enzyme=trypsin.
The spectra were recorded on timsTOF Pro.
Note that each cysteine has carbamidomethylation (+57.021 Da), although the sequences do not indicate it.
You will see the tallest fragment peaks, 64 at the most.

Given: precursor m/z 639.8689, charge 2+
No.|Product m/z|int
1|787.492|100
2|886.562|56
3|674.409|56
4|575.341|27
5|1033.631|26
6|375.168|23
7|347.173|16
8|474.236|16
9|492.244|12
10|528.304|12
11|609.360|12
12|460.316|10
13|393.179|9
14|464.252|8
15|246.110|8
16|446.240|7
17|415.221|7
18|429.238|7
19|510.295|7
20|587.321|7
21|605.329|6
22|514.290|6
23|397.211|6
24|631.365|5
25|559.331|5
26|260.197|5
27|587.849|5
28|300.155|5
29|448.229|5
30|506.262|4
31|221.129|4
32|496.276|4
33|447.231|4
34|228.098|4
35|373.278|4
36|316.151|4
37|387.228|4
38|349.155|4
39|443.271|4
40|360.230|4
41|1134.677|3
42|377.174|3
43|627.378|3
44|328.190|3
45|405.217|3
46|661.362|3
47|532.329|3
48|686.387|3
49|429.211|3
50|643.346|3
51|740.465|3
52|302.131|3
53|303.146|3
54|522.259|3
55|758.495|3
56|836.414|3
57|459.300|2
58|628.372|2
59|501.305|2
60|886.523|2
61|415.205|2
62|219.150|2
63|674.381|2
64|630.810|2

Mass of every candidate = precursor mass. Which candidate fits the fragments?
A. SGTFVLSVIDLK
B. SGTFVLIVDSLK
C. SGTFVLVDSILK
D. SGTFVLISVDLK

C (SGTFVLVDSILK).

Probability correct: 99%
Fragment annotation: y(7) = 787.49 | y(8) = 886.56 | y(6) = 674.41 | y(5) = 575.34 | y(9) = 1033.63 | b(4)-H2O = 375.17 | b(5)-H2O = 474.24 | b(5) = 492.24 | y(4) = 460.32 | b(4) = 393.18 | a(5) = 464.25 | b(3) = 246.11 | LVDS internal = 415.22 | DSIL internal = 429.24 | b(6)-H2O = 587.32 | b(6) = 605.33 | y(10)-NH3^2+ = 559.33 | y(2) = 260.20 | b(3)-H2O = 228.10 | y(3) = 373.28 | DSI internal = 316.15 | FVL internal = 360.23 | y(10) = 1134.68 | b(7)-H2O = 686.39 | FVLV internal = 459.30